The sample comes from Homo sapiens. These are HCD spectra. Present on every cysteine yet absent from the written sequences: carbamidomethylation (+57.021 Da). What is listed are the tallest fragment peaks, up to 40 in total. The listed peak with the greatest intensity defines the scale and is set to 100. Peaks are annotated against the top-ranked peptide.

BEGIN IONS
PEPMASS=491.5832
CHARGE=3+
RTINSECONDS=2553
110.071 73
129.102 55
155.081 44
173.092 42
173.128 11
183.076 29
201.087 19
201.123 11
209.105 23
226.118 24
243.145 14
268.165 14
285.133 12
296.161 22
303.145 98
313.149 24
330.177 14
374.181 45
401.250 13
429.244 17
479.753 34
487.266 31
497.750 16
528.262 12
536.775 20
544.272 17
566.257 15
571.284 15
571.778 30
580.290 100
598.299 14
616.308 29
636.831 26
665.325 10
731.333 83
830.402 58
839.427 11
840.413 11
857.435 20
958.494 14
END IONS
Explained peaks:
- 303.145: y2
- 374.181: y3
- 487.266: y4
- 616.308: y5
- 731.333: y6
- 830.402: y7
- 958.494: y8
- 479.753: y8++
- 536.775: y9++
- 580.290: y10++
- 636.831: y11++
- 201.087: b2
- 857.435: b8
- 285.133: y2-H2O
- 598.299: y5-H2O
- 528.262: y9-NH3++
- 571.284: y10-H2O++
- 571.778: y10-NH3++
- 183.076: b2-H2O
- 296.161: b3-H2O
- 839.427: b8-H2O
- 840.413: b8-NH3
- 173.092: a2
- 173.128: internal LS-CO
- 201.123: internal LS
- 243.145: internal NK
- 330.177: internal SNK
- 429.244: internal SNKV
- 110.071: immonium H
Likeliest peptide: EALSNKVDELAHF (near certain, 99%)
Modifications: none | Molecular formula: C65H101N17O22 | Monoisotopic mass: 1471.7307 Da | Precursor mass error: -2.0 ppm | Matched intensity: 78% | Bond coverage: 10 of 12 | Source protein: Melanoma-associated antigen 4 (MAGEA4, P43358) | Protein's organism: Homo sapiens | Measured neutral mass: 1471.728 Da